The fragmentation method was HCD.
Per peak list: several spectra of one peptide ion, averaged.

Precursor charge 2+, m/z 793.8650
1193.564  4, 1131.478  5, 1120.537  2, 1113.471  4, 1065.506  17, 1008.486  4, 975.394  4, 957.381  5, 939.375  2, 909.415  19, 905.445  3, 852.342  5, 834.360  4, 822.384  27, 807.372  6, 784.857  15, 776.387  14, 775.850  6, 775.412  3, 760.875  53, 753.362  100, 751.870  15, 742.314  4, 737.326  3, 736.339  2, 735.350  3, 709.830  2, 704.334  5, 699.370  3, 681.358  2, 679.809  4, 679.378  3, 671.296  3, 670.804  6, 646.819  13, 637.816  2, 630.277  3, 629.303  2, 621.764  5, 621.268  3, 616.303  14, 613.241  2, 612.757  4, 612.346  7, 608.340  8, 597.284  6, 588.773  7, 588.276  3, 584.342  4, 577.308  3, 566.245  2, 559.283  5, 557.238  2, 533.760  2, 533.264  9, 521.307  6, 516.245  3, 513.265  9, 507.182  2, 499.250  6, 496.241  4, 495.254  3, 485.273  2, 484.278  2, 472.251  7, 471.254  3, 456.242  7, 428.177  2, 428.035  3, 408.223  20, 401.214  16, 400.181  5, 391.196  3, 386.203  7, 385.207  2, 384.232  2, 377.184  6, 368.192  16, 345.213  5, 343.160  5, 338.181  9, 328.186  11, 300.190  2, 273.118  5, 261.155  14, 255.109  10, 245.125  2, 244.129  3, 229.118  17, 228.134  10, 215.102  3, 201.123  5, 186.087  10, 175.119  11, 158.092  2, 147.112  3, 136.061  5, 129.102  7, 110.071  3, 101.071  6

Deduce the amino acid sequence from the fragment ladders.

Converting the precursor at m/z 793.8650 (2+) to neutral mass gives 1585.715 Da.

The y-ion series, read from the C-terminus, with a start of 19.018 (water plus a proton):
y1 175.119: +156.101 = R
y3 401.214: +226.095 = perhaps E + P (order unknown)
y4 472.251: +71.037 = A
y5 559.283: +87.032 = S
y6 616.303: +57.020 = G
y7 753.362: +137.059 = H
y(n) 975.394: +222.032 = an unresolved gap
y(n) 1131.478: +156.084 = perhaps R, or G + V (order unknown)
The gap from the last y ion to the whole peptide (MH+) is 455.24, which corresponds to an unresolved gap

b series | from N-terminus | start H+ (1.007):
b2 229.118: +228.111 = perhaps D + L/I, or E + V, or M + P (order unknown)
b3 328.186: +99.068 = V
b4 456.242: +128.056 = Q
b5 513.265: +57.023 = G
b7 699.370: +186.105 = perhaps S + V (order unknown)
b8 834.360: +134.990 = C(+31.99)

The complement of y 975.394 lies 99.07 from b 513.265: V
The complement of y 975.394 lies 87.03 from b 699.370: S

Combined: [gap 228.111]VQGVSC[Dioxidation]HGSA[gap 226.095]R. These steps give only the mass of each gap.

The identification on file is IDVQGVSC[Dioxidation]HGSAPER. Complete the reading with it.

Gap 228.111 -> ID (228.111)
Gap 226.095 -> PE (226.095)
Total: 1585.715 Da calculated, 1585.715 Da from the precursor.

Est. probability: 99%
Fragment ions: 175.12: y1, 401.21: y3, 472.25: y4, 559.28: y5, 616.30: y6, 753.36: y7, 377.18: y7²⁺, 975.39: y9, 1131.48: y11, 566.25: y11²⁺, 630.28: y12²⁺, 679.81: y13²⁺, 737.33: y14²⁺, 229.12: b2, 328.19: b3, 456.24: b4, 513.27: b5, 699.37: b7, 834.36: b8, 158.09: y1-NH3, 735.35: y7-H2O, 736.34: y7-NH3, 957.38: y9-H2O, 1113.47: y11-H2O, 557.24: y11-H2O²⁺, 621.27: y12-H2O²⁺, 621.76: y12-NH3²⁺, 670.80: y13-H2O²⁺, 671.30: y13-NH3²⁺, 495.25: b5-H2O, 496.24: b5-NH3, 681.36: b7-H2O, 201.12: a2, 300.19: a3, 485.27: a5, 784.86: precursor-H2O²⁺, 186.09: int(QG), 215.10: int(DV), 228.13: int(VQ), 244.13: int(GVS), 343.16: int(DVQ), 400.18: int(DVQG), 101.07: immonium Q, 110.07: immonium H